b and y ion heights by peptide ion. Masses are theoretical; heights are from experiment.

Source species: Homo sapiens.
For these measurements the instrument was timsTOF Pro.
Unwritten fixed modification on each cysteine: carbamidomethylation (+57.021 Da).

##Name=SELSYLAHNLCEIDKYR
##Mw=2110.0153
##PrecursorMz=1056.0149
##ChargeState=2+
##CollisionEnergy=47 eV
# Mass,INTENSITY,label
330.166,100,b3
338.182,83,y2
417.198,78,b4
466.277,80,y3
580.261,59,b5
581.304,66,y4
694.388,16,y5
901.441,19,b8
983.461,62,y7
1347.647,64,y10
1645.753,20,b14
END

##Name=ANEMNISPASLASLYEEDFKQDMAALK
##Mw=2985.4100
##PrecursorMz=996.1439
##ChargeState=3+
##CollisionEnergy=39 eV
# Mass,INTENSITY,label
315.130,78,b3
331.234,26,y3
402.271,46,y4
446.170,78,b4
560.213,33,b5
648.319,30,y11++
648.339,18,y6
673.297,86,b6
760.329,8,b7
904.492,9,y8
928.419,28,b9
929.948,47,y16++
1030.006,49,y18++
1065.525,26,y19++
1106.017,9,b20++
1114.051,75,y20++
1157.567,100,y21++
1214.109,25,y22++
1271.131,40,y23++
1295.630,19,y11
1336.651,19,y24++
END

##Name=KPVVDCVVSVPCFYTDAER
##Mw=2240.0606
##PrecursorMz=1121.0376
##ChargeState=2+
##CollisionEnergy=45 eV
# Mass,INTENSITY,label
304.162,39,y2
325.223,91,b3
375.199,80,y3
424.292,91,b4
490.226,16,y4
539.319,86,b5
699.349,33,b6
754.337,69,y6
798.418,100,b7
897.486,62,b8
984.518,33,b9
1083.587,78,b10
1158.488,42,y9
1344.589,52,y11
END

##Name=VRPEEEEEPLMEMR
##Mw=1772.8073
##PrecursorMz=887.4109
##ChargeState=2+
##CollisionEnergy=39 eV
# Mass,INTENSITY,label
256.177,100,b2
306.159,74,y2
482.272,35,b4
566.242,41,y4
611.315,11,b5
740.357,45,b6
776.379,49,y6
869.400,12,b7
905.422,33,y7
998.443,65,b8
1208.579,11,b10
1292.550,23,y10
1468.662,11,b12
END

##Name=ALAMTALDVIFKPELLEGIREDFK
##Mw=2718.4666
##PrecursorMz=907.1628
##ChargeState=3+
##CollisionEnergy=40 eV
# Mass,INTENSITY,label
256.166,31,b3
294.181,28,y2
559.291,61,b6
672.375,14,b7
694.352,74,y5
723.385,76,y12++
787.402,64,b8
787.433,55,y13++
860.967,36,y14++
864.457,15,y7
928.516,34,b17++
993.500,49,y8
1024.557,27,y17++
1081.099,31,y18++
1116.617,14,y19++
1167.141,70,y20++
1213.654,100,b22++
1232.661,15,y21++
1268.180,85,y22++
1445.763,14,y12
END

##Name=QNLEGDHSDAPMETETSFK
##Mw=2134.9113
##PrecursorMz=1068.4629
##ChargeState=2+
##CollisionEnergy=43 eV
# Mass,INTENSITY,label
243.109,59,b2
294.181,52,y2
356.193,12,b3
381.213,54,y3
482.261,71,y4
485.235,44,b4
657.284,32,b6
712.351,13,y6
881.375,27,b8
972.434,44,y8
1067.439,28,b10
1069.487,100,y9
1140.524,36,y10
1255.551,24,y11
1342.583,12,y12
END

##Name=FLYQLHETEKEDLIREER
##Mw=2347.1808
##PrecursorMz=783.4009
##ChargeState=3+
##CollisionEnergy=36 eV
# Mass,INTENSITY,label
261.160,53,b2
304.162,10,y2
408.240,43,y6++
424.223,60,b3
433.204,29,y3
465.754,49,y7++
552.282,55,b4
589.305,100,y4
594.323,87,y9++
658.844,26,y10++
665.366,11,b5
709.368,50,y11++
773.889,43,y12++
802.425,70,b6
815.473,50,y6
823.907,35,b13++
842.418,65,y13++
898.961,61,y14++
931.467,42,b7
962.990,40,y15++
1023.021,64,b16++
1032.515,11,b8
1044.521,60,y16++
1101.063,33,y17++
END